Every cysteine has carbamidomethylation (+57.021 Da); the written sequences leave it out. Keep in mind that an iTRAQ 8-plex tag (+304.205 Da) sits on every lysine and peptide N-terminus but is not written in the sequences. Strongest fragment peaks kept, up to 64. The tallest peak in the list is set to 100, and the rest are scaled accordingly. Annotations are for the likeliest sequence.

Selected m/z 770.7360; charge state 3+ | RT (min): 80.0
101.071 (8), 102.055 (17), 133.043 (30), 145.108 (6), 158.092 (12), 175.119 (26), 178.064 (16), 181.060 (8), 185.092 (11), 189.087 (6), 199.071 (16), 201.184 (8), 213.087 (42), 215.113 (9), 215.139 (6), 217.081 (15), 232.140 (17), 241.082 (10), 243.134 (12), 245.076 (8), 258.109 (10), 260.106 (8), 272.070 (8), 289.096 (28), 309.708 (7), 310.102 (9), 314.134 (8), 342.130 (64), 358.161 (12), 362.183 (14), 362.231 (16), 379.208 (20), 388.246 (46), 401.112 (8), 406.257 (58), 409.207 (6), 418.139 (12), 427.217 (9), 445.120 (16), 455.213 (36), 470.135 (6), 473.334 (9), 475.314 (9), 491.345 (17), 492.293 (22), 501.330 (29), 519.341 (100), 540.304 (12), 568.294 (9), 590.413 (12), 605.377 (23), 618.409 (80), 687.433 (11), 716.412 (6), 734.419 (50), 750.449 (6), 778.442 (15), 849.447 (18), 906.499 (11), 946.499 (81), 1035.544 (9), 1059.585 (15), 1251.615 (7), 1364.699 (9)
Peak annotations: y1 175.12, y2 232.14, y3 379.21, y4 492.29, y5 605.38, y6 734.42, y7 849.45, y8 946.50, y9 1059.59, b1 406.26, b2 519.34, b3 618.41, b4 778.44, b5 906.50, b6 1035.54, b8 1251.62, b9 1364.70, y1-NH3 158.09, y2-NH3 215.11, y3-NH3 362.18, y6-H2O 716.41, b2-H2O 501.33, a2 491.35, a3 590.41, a4 750.45, int PD-CO 185.09, int ES-CO 189.09, int ES-H2O 199.07, int PD 213.09, int EL-CO 215.14, int ES 217.08, int EL 243.13, int DE 245.08, int QE 258.11, int VC 260.11, int CQ 289.10, int PDE 342.13, int DEL 358.16, int CQE 418.14, int SELP 427.22, int ELPD 455.21, int PDELL 568.29, immonium Q 101.07, immonium E 102.06, immonium C(cam) 133.04
Peptide: TIVCQESELPDELLFGR (99%)
Modified residues: only the fixed ones; Elemental formula: C94[13C]7H164N25[15N]O33S; Theoretical neutral mass: 2309.1880 Da; Precursor mass error: -0.8 ppm; Explained intensity: 82%; Cleavages seen: 15 of 16; Stretches of unproven order: S7-E8

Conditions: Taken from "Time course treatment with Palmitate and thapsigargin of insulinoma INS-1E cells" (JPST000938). Sample from Rattus rattus. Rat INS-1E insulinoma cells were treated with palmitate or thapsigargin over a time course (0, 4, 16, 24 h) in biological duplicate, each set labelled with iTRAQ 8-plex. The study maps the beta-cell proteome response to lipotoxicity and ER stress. Experimental condition: material: INS-1E insulinoma cells; strain: INS-1E. The peptides result from digestion with trypsin. The instrument was LTQ Orbitrap Velos, and the fragmentation method was HCD.